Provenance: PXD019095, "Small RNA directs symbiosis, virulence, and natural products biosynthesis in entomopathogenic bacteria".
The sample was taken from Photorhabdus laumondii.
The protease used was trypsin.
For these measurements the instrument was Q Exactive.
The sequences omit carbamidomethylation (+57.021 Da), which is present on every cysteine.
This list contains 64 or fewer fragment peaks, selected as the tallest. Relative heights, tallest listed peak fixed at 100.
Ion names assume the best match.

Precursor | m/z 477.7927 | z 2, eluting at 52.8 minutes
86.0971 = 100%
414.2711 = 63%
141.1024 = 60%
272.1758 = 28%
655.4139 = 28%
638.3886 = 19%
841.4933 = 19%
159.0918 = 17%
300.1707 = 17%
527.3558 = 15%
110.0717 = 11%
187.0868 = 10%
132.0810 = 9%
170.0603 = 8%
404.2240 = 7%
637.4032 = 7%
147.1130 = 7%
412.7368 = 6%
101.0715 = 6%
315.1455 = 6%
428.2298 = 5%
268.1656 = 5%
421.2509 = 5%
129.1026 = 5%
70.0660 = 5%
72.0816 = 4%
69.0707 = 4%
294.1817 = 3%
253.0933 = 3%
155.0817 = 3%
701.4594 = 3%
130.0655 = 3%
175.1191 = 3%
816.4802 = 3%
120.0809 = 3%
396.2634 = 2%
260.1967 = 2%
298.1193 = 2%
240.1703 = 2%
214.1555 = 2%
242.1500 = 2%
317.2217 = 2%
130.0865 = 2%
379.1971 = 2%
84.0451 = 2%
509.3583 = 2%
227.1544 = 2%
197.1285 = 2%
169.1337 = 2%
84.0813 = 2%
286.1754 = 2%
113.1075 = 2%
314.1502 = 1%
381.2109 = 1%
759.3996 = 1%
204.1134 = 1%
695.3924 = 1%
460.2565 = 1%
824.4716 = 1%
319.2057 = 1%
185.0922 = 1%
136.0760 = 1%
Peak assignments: 147.1130 [y1]; 260.1967 [y2]; 317.2217 [y3]; 414.2711 [y4]; 527.3558 [y5]; 655.4139 [y6]; 841.4933 [y7]; 421.2509 [y7++]; 300.1707 [b2]; 428.2298 [b3]; 695.3924 [b6]; 129.1026 [y1-H2O]; 130.0865 [y1-NH3]; 396.2634 [y4-H2O]; 824.4716 [y7-NH3]; 412.7368 [y7-NH3++]; 272.1758 [a2]; 155.0817 [internal-PG]; 214.1555 [internal-QL-CO]; 242.1500 [internal-QL]; 268.1656 [internal-LPG]; 315.1455 [internal-WQ]; 70.0660 [Imm-P]; 84.0451 [Imm-Q-NH3]; 84.0813 [Imm-K-NH3]; 86.0971 [Imm-L/I]; 101.0715 [Imm-Q]; 159.0918 [Imm-W]
Best candidate: IWQLPGLK (prob. 0.99)
Modified residues: none | Calculated monoisotopic mass: 953.5698 Da | Precursor error: +1.1 ppm | Share of listed intensity explained: 66% | Backbone bonds with an ion: 7 of 7